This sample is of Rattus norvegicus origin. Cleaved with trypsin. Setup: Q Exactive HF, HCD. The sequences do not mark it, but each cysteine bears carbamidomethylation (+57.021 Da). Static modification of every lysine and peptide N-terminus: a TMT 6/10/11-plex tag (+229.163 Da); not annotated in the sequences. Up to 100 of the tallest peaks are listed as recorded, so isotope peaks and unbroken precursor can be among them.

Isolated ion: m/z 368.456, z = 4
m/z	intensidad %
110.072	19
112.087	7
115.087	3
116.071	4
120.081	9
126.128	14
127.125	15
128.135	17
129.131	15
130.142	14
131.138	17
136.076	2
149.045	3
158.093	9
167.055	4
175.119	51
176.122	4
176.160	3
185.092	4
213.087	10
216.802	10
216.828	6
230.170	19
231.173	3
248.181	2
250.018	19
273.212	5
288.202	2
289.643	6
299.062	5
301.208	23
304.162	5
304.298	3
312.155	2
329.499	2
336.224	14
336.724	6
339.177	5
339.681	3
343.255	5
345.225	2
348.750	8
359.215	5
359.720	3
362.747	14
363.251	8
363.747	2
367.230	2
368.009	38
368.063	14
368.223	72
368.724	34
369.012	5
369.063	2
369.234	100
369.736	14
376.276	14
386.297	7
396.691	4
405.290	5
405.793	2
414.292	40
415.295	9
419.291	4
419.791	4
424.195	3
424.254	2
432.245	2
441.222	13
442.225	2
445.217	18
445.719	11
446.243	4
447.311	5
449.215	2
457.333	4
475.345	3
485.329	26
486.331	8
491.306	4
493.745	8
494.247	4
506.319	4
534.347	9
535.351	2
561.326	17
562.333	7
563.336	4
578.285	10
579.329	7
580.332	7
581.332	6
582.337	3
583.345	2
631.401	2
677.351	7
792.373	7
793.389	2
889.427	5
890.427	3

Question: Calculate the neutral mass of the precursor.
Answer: By the relation M = (m/z − 1.00728) × 4, M is 1469.795 Da.

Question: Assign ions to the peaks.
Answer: 110.07 imm(H), 112.09 imm(R-NH3), 126.13 reporter, 127.13 reporter, 128.14 reporter, 129.13 reporter, 130.14 reporter, 131.14 reporter, 158.09 y1-NH3, 175.12 y1, 176.12 y1 iso1, 185.09 int. PD-CO, 213.09 int. PD, 230.17 intact tag, 231.17 intact tag iso1, 273.21 a1, 289.64 y4 2+, 301.21 b1, 304.16 y2, 312.16 int. PDV, 329.50 y8 3+, 339.18 y5 2+, 339.68 y5 2+ iso1, 386.30 a2, 396.69 y6 2+, 414.29 b2, 415.30 b2 iso1, 424.20 y3-NH3, 441.22 y3, 442.23 y3 iso1, 445.22 y7 2+, 445.72 y7 2+ iso1, 449.22 int. PDVH, 457.33 a3, 485.33 b3, 486.33 b3 iso1, 493.75 y8 2+, 494.25 y8 2+ iso1, 578.29 y4, 677.35 y5, 792.37 y6, 889.43 y7, 890.43 y7 iso1

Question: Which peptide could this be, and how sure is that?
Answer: ALAPPDVHHER
How sure: 0.99
Lower-ranked matches: none

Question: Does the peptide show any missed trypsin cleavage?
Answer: No, none.

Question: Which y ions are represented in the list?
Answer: y1, y2, y3, y4, y5, y6, y7 and y8.